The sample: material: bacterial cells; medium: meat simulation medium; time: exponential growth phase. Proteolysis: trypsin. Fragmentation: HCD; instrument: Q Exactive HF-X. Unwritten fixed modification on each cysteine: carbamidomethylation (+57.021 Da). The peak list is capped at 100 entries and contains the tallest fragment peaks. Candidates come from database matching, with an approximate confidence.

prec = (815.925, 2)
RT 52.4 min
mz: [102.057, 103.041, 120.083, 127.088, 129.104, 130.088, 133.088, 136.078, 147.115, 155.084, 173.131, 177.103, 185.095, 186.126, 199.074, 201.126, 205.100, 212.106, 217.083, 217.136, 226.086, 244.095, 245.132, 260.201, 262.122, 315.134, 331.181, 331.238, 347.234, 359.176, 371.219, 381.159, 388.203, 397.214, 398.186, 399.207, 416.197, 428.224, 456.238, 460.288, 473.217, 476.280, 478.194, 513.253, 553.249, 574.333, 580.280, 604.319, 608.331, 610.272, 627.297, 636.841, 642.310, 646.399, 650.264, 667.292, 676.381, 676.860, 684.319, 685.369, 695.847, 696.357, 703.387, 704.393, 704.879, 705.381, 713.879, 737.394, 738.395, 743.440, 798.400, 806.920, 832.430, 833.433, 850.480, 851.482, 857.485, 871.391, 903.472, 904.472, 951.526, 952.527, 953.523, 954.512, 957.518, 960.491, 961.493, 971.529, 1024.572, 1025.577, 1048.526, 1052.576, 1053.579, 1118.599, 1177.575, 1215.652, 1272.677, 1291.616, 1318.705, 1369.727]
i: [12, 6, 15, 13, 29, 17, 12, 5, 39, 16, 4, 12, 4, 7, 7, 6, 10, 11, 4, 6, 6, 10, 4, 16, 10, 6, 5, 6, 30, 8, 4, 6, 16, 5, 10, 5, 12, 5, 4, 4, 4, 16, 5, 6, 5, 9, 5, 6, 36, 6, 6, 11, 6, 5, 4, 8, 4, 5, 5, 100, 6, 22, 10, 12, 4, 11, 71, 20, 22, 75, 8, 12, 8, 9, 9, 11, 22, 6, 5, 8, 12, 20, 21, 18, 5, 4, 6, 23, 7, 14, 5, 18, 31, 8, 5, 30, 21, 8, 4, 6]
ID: GFGPGPFNNPGLESIK
Estimated confidence: confident, 99%
Alternative assignments: -
Chemical formula: C75H111N19O22
Calculated monoisotopic mass: 1629.8151 Da
Intensity explained: 64%
Bonds covered: 12 of 15
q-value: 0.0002
From protein: Endolytic murein transglycosylase (mltG, A0A7Z8CXL3)
Protein positions: 328-343
Neutral mass: 1629.835 Da
Residues the ladder does not order: G1-F2, P10-L12
Assignments:
685.369,y13 2+
743.440,y7
713.879,y14 2+
147.115,y1
608.331,y11 2+
1215.652,y11
347.234,y3
129.104,y1-H2O
971.529,y9
857.485,y8
953.523,y9-H2O
1272.677,y12
130.088,y1-NH3
388.203,a5
155.084,internal GP
476.280,y4
260.201,y2
120.083,imm F
127.088,internal GP-CO
806.920,precursor-H2O 2+
416.197,b5
102.057,imm E
177.103,a2
212.106,internal NP
636.841,y12 2+
205.100,b2
398.186,b5-H2O
262.122,b3
359.176,b4
1118.599,y10
199.074,internal ES-H2O
871.391,b9-NH3
513.253,b6
201.126,internal SI
642.310,b7-H2O
217.136,internal PF-CO
1369.727,y13
627.297,internal PGPFNN
397.214,internal PGLE
331.181,a4
676.860,y13-NH3 2+
399.207,internal PGPF
473.217,internal PFNN
245.132,internal PF
704.879,y14-H2O 2+
217.083,internal ES
173.131,internal SI-CO
Likely also present: KFEQAVEAGSENVTTLYNEAIK, charge 3, m/z 814.42; its peaks: y3 331.238, b5 604.319, b6 703.387, y6 737.394, b7 832.430, y7 850.480, b8 903.472, y8 951.526, b9 960.491, y9 1052.576